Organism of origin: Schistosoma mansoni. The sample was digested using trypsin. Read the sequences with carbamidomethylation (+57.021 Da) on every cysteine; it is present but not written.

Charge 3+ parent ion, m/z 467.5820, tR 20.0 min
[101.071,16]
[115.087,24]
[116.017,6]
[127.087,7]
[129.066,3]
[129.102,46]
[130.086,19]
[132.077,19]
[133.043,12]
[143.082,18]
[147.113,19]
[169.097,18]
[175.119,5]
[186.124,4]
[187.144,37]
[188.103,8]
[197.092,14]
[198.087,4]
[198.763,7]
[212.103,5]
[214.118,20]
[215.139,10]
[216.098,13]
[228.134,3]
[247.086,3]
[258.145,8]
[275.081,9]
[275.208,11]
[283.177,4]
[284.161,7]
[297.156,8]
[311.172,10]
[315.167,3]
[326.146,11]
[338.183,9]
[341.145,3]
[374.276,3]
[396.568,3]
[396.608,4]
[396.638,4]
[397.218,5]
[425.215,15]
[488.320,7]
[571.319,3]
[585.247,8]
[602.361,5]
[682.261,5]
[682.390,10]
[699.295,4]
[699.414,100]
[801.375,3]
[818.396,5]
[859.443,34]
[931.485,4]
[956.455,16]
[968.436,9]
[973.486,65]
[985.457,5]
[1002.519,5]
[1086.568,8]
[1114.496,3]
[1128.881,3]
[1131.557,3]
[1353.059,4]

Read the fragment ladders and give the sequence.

For precursor m/z 467.5820 and charge 3+: neutral mass 1399.724 Da.

The y ions, taken from the C-terminus, build up from water plus a proton (19.018):
y1 147.113: +128.095 = K
y2 275.208: +128.095 = K
y3 374.276: +99.068 = V
y4 488.320: +114.044 = N
y5 602.361: +114.041 = N
y6 699.414: +97.053 = P
y7 859.443: +160.029 = C(+57.02)
y8 973.486: +114.043 = N
y9 1086.568: +113.082 = L/I
MH+ - last y ion: 314.16 = a gap that fits K + W (order open)

b ladder, read from the N-terminal end, beginning with a proton (1.007):
b2 214.118: +213.111 = a gap that fits G + R, or N + V (order open)
b3 315.167: +101.049 = T

Putting the steps together: <213.111>TLNCPNNVKK. This is not a full sequence. L = Leu or Ile.

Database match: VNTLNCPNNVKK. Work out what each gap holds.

213.111 = VN (calculated 213.111)
Calculated mass 1399.724 Da; observed 1399.724 Da.

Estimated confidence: 0.99
Annotation:
129.102,y1-H2O
130.086,y1-NH3
133.043,imm(C(cam))
147.113,y1
186.124,a2
187.144,TL-CO internal
188.103,NT-CO internal
197.092,b2-NH3
198.087,NT-H2O internal
212.103,PN internal
214.118,b2
215.139,TL internal
216.098,NT internal
228.134,LN internal
247.086,NC-CO internal
275.081,NC internal
275.208,y2
297.156,b3-H2O
315.167,b3
326.146,PNN internal
374.276,y3
425.215,PNNV internal
488.320,y4
602.361,y5
682.390,y6-NH3
699.414,y6
859.443,y7
956.455,y8-NH3
973.486,y8
1086.568,y9